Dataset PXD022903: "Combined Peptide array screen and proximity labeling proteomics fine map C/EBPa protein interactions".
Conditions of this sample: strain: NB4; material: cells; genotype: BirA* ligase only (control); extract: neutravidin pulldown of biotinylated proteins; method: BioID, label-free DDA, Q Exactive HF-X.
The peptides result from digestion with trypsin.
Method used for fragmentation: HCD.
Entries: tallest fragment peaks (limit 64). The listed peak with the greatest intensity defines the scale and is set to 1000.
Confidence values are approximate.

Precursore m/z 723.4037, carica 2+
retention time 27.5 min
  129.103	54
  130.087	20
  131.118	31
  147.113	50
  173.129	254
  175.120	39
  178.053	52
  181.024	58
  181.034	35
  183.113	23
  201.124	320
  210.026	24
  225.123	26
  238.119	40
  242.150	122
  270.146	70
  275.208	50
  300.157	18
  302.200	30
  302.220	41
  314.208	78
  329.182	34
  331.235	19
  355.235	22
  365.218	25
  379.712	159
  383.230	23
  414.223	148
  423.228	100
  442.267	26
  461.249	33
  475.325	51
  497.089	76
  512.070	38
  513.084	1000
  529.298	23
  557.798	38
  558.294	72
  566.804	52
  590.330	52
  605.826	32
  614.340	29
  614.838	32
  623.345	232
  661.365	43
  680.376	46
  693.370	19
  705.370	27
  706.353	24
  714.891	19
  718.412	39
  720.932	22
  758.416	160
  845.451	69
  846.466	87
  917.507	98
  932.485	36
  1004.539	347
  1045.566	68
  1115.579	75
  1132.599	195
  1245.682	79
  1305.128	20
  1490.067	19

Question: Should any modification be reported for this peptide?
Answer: No, nothing to report.

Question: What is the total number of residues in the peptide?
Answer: Peptide length = 13 residues.

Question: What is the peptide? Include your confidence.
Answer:
1) SIIQSAQQDSIKK (confidence 99%)

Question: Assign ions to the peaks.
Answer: y1 (147.113) | y2 (275.208) | y4 (475.325) | y6 (718.412) | y7 (846.466) | y8 (917.507) | y9 (1004.539) | y10 (1132.599) | y10++ (566.804) | y11 (1245.682) | y11++ (623.345) | b2 (201.124) | b3 (314.208) | b4 (442.267) | b5 (529.298) | y1-H2O (129.103) | y1-NH3 (130.087) | y10-NH3 (1115.579) | y10-H2O++ (557.798) | y10-NH3++ (558.294) | y11-H2O++ (614.340) | b2-H2O (183.113) | a2 (173.129) | prec-NH3++ (714.891) | int(IQ) (242.150) | int(IQS) (329.182) | int(IIQ) (355.235) | y11-H2O++ 13C (614.838)

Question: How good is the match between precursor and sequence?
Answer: +3.0 ppm, based on a calculated m/z of 723.4016.